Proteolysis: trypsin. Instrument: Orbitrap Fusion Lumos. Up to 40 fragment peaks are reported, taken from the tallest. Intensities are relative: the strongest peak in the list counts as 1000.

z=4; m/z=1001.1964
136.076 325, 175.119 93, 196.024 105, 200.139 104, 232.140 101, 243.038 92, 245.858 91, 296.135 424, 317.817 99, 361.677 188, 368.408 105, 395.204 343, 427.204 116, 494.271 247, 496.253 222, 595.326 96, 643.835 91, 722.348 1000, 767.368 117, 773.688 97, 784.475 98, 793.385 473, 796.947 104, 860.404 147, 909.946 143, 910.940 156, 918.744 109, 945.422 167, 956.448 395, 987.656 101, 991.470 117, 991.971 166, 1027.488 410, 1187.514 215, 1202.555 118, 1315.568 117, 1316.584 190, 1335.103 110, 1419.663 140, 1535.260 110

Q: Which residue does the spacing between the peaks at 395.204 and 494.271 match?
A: Measured gap 99.067 versus residue mass 99.068: a match to valine (V).

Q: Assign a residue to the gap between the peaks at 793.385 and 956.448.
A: The spacing of 163.063 matches tyrosine (Y), whose residue mass is 163.063.

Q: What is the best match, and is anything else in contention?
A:
* GTHVVETEYFVDREGVYQSGTC[Carbamidomethyl]TAQC[Carbamidomethyl]AYAPEYTGR [0.99]

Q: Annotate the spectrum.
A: 136.08 is imm(Y), 175.12 is y1+, 232.14 is y2+, 296.14 is b3+, 361.68 is y6++, 395.20 is b4+, 427.20 is b8++, 494.27 is b5+, 496.25 is y4+, 722.35 is y6+, 767.37 is b13++, 793.39 is y7+, 860.40 is b15++, 909.95 is b16++, 956.45 is y8+, 991.47 is b17++, 991.97 is b17++ isotope, 1027.49 is y9+, 1187.51 is y10+, 1315.57 is y11+, 1335.10 is b24-H2O++

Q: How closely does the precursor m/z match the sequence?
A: Expected m/z 1001.1981; deviation -1.7 ppm.

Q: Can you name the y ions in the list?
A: y1, y2, y4, y6, y7, y8, y9, y10 and y11.

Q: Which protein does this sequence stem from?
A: Alpha-2-macroglobulin (CLI71_08720, A0A2A6EEH8), residues 1830 to 1864; number of other genes with the same peptide: 12.